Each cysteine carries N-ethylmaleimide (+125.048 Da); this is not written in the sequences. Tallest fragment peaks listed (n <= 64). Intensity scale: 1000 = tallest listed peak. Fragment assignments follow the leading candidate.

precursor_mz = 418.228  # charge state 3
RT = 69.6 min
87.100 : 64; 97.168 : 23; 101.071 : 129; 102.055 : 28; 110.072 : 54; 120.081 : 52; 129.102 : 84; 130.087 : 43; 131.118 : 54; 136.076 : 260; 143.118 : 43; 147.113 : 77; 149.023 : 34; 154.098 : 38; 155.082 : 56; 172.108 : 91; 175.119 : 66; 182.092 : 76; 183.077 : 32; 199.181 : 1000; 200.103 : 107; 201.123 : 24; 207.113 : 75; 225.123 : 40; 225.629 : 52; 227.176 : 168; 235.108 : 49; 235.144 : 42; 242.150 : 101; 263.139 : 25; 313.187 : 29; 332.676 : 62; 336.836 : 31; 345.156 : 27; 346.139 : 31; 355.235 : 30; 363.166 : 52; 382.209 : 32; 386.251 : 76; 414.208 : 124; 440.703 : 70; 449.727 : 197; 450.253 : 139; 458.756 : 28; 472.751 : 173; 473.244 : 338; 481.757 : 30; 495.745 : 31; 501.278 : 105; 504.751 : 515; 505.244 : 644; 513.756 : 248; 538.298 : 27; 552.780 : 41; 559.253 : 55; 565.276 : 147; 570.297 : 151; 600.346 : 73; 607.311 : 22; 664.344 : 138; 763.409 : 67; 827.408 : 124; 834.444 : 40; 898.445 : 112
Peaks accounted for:
m/z 199.18: a2
m/z 505.24: y8-NH3++
m/z 504.75: y8-H2O++
m/z 136.08: Imm-Y
m/z 513.76: y8++
m/z 449.73: y7++
m/z 227.18: b2
m/z 570.30: y9++
m/z 565.28: y4
m/z 450.25: y3
m/z 664.34: y5
m/z 101.07: Imm-Q
m/z 827.41: y6
m/z 414.21: y6++
m/z 898.45: y7
m/z 200.10: int(QA)
m/z 501.28: y4-CH4SO
m/z 242.15: int(IQ)
m/z 172.11: int(QA-CO)
m/z 129.10: y1-H2O
m/z 147.11: y1
m/z 386.25: y3-CH4SO
m/z 207.11: int(AY-CO)
m/z 600.35: y5-CH4SO
m/z 763.41: y6-CH4SO
m/z 332.68: y5++
m/z 225.63: y3++
m/z 363.17: int(QAY)
m/z 235.11: int(AY)
m/z 130.09: y1-NH3
m/z 235.14: int(YV-CO)
m/z 834.44: y7-CH4SO
m/z 382.21: y6-CH4SO++
m/z 355.24: b3
m/z 481.76: y8-CH4SO++
m/z 313.19: int(IQA)
m/z 538.30: y9-CH4SO++
m/z 263.14: int(YV)
First choice: LIQAYVDM[+15.9949]RK
Confidence: confident, 99%
Other candidates: none in contention
Chemical formula: C55H93N15O16S; Intensity explained: 78%; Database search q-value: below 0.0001; From protein: DNA replication licensing factor MCM4 (dpa, Q26454); Observed mass: 1251.662 Da

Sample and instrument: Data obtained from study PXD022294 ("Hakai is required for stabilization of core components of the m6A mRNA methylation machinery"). The analysed material came from Drosophila melanogaster. The sample: strain: S2R+; material: cells; genotype: control knockdown (lacZ dsRNA). Peptides were produced with trypsin as the protease. How were the spectra acquired? On Q Exactive Plus, using HCD.